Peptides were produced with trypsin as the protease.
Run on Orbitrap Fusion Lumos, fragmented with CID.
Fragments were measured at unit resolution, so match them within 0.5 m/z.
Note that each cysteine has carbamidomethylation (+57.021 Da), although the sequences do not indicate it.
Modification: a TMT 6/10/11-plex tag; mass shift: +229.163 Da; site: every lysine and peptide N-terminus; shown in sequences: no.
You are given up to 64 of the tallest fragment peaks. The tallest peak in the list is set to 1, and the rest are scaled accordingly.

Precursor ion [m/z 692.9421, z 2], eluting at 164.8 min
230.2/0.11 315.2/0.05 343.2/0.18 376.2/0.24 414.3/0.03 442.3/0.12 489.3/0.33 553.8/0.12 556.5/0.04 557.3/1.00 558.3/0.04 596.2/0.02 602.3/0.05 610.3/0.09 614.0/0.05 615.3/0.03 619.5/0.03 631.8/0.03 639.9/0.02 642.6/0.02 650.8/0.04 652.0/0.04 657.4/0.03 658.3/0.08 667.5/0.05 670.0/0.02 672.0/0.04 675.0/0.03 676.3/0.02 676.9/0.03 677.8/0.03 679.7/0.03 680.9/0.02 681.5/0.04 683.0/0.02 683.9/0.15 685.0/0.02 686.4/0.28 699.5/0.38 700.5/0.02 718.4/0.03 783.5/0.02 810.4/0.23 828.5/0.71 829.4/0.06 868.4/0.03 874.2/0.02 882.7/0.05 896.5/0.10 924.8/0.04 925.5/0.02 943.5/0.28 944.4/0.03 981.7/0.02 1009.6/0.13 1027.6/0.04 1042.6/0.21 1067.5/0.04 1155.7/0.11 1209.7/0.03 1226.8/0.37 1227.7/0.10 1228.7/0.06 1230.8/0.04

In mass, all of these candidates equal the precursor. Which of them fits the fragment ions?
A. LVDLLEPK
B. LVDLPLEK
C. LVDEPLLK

Option C.

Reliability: 99%
Identified fragments: a1 (315.2), b1 (343.2), y1 (376.2), a2 (414.3), b2 (442.3), y2 (489.3), b3 (557.3), b3 M+1 (558.3), y3 (602.3), precursor-H2O 2+ (683.9), b4 (686.4), y4 (699.5), y4 M+1 (700.5), b5 (783.5), y5-H2O (810.4), y5 (828.5), y5 M+1 (829.4), b6 (896.5), y6 (943.5), y6 M+1 (944.4), b7 (1009.6), y7 (1042.6)